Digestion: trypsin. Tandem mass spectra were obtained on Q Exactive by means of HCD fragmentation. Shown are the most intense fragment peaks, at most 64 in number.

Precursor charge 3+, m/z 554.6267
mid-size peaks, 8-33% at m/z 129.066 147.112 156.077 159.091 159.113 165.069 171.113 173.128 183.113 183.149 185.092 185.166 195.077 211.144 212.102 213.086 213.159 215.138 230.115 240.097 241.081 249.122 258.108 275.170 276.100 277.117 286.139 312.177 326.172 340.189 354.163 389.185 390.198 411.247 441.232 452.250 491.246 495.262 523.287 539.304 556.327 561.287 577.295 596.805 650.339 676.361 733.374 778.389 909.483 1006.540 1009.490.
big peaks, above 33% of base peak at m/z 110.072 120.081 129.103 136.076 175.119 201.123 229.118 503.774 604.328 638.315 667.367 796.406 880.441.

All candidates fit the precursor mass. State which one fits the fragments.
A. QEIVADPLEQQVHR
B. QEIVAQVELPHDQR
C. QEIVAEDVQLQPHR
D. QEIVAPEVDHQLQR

Answer: A
b and y ions matched: 12 for A, 4 for B, 5 for C and 5 for D.

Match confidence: 0.99
Ions assigned:
175.119: y1+
312.177: y2+
411.247: y3+
539.304: y4+
667.367: y5+
796.406: y6+
909.483: y7+
1006.540: y8+
503.774: y8++
561.287: y9++
596.805: y10++
258.108: b2+
650.339: y5-NH3+
778.389: y6-H2O+
495.262: y8-NH3++
240.097: b2-H2O+
241.081: b2-NH3+
354.163: b3-NH3+
452.250: b4-H2O+
523.287: b5-H2O+
638.315: b6-H2O+
230.115: a2+
171.113: VA internal
183.149: PL-CO internal
185.092: DP-CO internal
185.166: IV-CO internal
211.144: PL internal
213.086: DP internal
213.159: IV internal
286.139: VAD internal
326.172: DPL internal
110.072: imm(H)